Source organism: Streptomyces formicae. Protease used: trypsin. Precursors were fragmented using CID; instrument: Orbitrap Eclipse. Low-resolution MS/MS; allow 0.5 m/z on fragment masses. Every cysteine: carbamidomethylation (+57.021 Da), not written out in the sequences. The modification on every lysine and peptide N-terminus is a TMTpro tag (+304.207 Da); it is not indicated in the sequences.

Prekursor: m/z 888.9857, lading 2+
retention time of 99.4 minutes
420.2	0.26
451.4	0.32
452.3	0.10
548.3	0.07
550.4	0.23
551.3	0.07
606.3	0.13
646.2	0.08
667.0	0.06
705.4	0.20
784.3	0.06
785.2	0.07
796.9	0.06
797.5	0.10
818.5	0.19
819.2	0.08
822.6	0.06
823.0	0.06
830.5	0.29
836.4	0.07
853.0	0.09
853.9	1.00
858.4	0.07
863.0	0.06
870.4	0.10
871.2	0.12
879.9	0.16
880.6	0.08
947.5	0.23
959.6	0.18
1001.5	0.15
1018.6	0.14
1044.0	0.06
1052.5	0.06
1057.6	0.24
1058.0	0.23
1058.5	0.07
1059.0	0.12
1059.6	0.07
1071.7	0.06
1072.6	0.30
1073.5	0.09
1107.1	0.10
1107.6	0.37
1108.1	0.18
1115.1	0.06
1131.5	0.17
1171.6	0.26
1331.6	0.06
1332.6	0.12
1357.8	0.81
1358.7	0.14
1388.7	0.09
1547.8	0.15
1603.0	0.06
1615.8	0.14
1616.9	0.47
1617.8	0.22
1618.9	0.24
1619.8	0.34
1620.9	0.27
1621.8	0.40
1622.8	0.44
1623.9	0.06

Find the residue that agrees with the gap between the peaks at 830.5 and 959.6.
Gap 129.1: glutamate (E), residue mass 129.0.

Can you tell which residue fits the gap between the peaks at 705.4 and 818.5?
Observed difference: 113.1. Matching residue: leucine or isoleucine (L/I). Residue mass: 113.1.

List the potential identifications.
1. DGEVLEALQELTR | 99%

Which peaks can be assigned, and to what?
y12 = 1357.8; y9 = 1072.6; y7 = 830.5; y10 = 1171.6; b1 = 420.2; b6 = 947.5; b4 = 705.4; b5 = 818.5; y8 = 959.6; b8 = 1131.5; precursor-18^2 = 879.9; y12 13C = 1358.7; b7 = 1018.6; b3 = 606.3; b10 = 1388.7; y9 13C = 1073.5; y5 = 646.2; b12 = 1603.0

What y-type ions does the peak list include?
y5, y7, y8, y9, y10 and y12.

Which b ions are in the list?
b1, b3, b4, b5, b6, b7, b8, b10 and b12.

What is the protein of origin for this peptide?
RNA-binding protein Jag (KY5_4059c, A0A291QC59), residues 73 to 85 (other genes whose proteins hold it: 1).

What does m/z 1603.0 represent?
The peak at m/z 1603.0 belongs to b12, i.e. the first 12 residues (DGEVLEALQELT), charge 1+.